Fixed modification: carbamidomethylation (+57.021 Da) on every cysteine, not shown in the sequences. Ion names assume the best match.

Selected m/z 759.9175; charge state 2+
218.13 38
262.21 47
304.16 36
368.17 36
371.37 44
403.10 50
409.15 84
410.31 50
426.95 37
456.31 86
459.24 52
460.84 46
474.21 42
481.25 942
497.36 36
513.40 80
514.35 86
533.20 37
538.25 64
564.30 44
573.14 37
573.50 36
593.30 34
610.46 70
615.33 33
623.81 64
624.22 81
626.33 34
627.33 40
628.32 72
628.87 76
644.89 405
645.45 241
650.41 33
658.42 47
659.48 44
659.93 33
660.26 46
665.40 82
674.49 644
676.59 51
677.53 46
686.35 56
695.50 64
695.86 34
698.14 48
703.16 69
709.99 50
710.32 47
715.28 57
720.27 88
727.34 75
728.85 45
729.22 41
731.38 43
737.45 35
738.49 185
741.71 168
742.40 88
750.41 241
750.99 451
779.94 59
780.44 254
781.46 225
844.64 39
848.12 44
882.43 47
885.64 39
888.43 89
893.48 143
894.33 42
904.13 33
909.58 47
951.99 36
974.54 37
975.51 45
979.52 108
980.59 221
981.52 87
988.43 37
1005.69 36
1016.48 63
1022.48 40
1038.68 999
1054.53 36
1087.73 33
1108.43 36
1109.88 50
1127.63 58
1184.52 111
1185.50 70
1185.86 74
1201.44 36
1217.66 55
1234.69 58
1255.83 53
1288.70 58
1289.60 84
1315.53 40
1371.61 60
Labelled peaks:
481.25: y5
909.58: y9
1022.48: y10 +I
497.36: b5
610.46: b6 +I
738.49: b7 +Q
882.43: b9 +GS
1038.68: b10 +R
665.40: b13^2 +PPP
1217.66: y12-H2O
593.30: b6-NH3
750.99: prec-H2O^2
Match: GLLNVIQGSRPPPGN
Conf.: 0.95
Calculated monoisotopic mass: 1517.8314 Da | Precursor mass error: -7.2 ppm | Intensity explained: 31% | Bonds covered: 6 of 14 | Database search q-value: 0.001 | Taxon: Prymnesium parvum | Precursor neutral mass: 1517.820 Da | Order not shown by the fragments: G1-V5, G8-S9, G14-N15

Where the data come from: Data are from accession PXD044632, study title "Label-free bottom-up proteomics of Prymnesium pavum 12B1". The sample is from Prymnesium parvum. Bottom-up label-free proteomics of the haptophyte alga Prymnesium parvum strain 12B1, aimed at finding tryptic peptides that confirm expression of the putative giant PKZILLA polyketide synthase proteins. One cell pellet was digested and injected three times as technical replicates. The sample: strain: 12B1; material: lyophilized cell pellet; extract: tryptic peptides (urea/SDS lysate). Cleavage enzyme: trypsin. The peptide ions were fragmented by CID; the mass spectrometer was Orbitrap Fusion. Fragment m/z values are accurate only to about 0.5.